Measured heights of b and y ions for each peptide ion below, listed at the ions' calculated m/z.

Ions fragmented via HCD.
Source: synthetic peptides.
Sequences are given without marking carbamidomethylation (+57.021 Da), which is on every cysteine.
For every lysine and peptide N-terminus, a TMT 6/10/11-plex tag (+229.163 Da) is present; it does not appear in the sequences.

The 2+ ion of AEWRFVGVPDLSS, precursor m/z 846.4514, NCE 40
(106.050, 3) (y1)
(193.082, 14) (y2)
(301.207, 17) (b1)
(306.166, 2) (y3)
(430.250, 33) (b2)
(509.787, 4) (b6²⁺)
(518.246, 11) (y5)
(538.298, 32) (b7²⁺)
(538.790, 11) (y10²⁺)
(587.832, 16) (b8²⁺)
(616.329, 9) (b3)
(617.314, 3) (y6)
(636.359, 7) (b9²⁺)
(693.872, 100) (b10²⁺)
(750.414, 3) (b11²⁺)
(772.430, 6) (b4)
(793.930, 2) (b12²⁺)
(919.499, 3) (b5)
(920.472, 1) (y9)
(1018.567, 2) (b6)
(1075.589, 13) (b7)
(1076.573, 4) (y10)
(1174.657, 6) (b8)
(1262.653, 5) (y11)
(1386.737, 7) (b10)

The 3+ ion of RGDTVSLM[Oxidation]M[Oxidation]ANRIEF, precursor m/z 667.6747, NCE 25
(279.664, 67) (b3²⁺)
(553.297, 33) (b8²⁺)
(662.334, 100) (b10²⁺)

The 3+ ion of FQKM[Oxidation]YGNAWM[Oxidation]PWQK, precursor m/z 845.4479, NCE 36
(345.710, 2) (y3²⁺)
(376.276, 29) (y1)
(377.239, 6) (b1)
(394.237, 13) (y4²⁺)
(431.781, 5) (b3²⁺)
(467.755, 1) (y5²⁺)
(504.334, 35) (y2)
(505.297, 5) (b2)
(586.831, 2) (b5²⁺)
(615.341, 2) (b6²⁺)
(672.363, 15) (b7²⁺)
(690.414, 18) (y3)
(707.881, 21) (b8²⁺)
(787.466, 100) (y4)
(800.921, 12) (b9²⁺)
(862.555, 5) (b3)
(874.439, 5) (b10²⁺)
(934.502, 5) (y5)
(1009.591, 1) (b4)
(1120.581, 2) (y6)
(1343.718, 2) (b7)
(1414.755, 2) (b8)
(1600.835, 1) (b9)

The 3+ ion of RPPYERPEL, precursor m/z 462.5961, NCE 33
(132.102, 63) (y1)
(193.639, 40) (b1²⁺)
(261.145, 3) (y2)
(290.692, 6) (b3²⁺)
(372.224, 34) (b4²⁺)
(386.271, 29) (b1)
(436.745, 80) (b5²⁺)
(452.232, 17) (y7²⁺)
(500.759, 43) (y8²⁺)
(514.298, 40) (y4)
(514.796, 23) (b6²⁺)
(563.322, 9) (b7²⁺)
(643.341, 100) (y5)
(806.404, 34) (y6)
(872.483, 3) (b5)
(903.457, 23) (y7)
(1000.510, 17) (y8)

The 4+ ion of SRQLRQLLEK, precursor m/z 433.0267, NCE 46
(237.155, 27) (b2²⁺)
(253.163, 11) (y2²⁺)
(290.854, 14) (b5³⁺)
(301.185, 25) (b3²⁺)
(317.202, 17) (b1)
(333.540, 13) (b6³⁺)
(357.727, 21) (b4²⁺)
(371.235, 4) (b7³⁺)
(376.276, 100) (y1)
(408.929, 3) (b8³⁺)
(435.777, 99) (b5²⁺)
(473.303, 17) (b2)
(499.806, 8) (b6²⁺)
(505.318, 90) (y2)
(556.349, 14) (b7²⁺)
(618.402, 30) (y3)
(714.446, 24) (b4)
(731.486, 8) (y4)
(859.545, 4) (y5)
(870.547, 6) (b5)

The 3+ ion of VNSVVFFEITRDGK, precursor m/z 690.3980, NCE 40
(329.239, 36) (b1)
(352.716, 5) (y4²⁺)
(376.276, 100) (y1)
(433.297, 62) (y2)
(443.282, 23) (b2)
(459.782, 19) (y6²⁺)
(524.303, 6) (y7²⁺)
(530.314, 41) (b3)
(548.324, 37) (y3)
(629.382, 61) (b4)
(671.372, 13) (y9²⁺)
(704.425, 5) (y4)
(720.906, 16) (y10²⁺)
(728.450, 68) (b5)
(761.435, 13) (b11²⁺)
(770.440, 15) (y11²⁺)
(805.473, 9) (y5)
(813.956, 14) (y12²⁺)
(818.948, 15) (b12²⁺)
(870.978, 22) (y13²⁺)
(875.519, 43) (b6)
(1047.600, 8) (y7)
(1151.630, 28) (b8)
(1194.668, 19) (y8)
(1341.736, 23) (y9)
(1440.805, 13) (y10)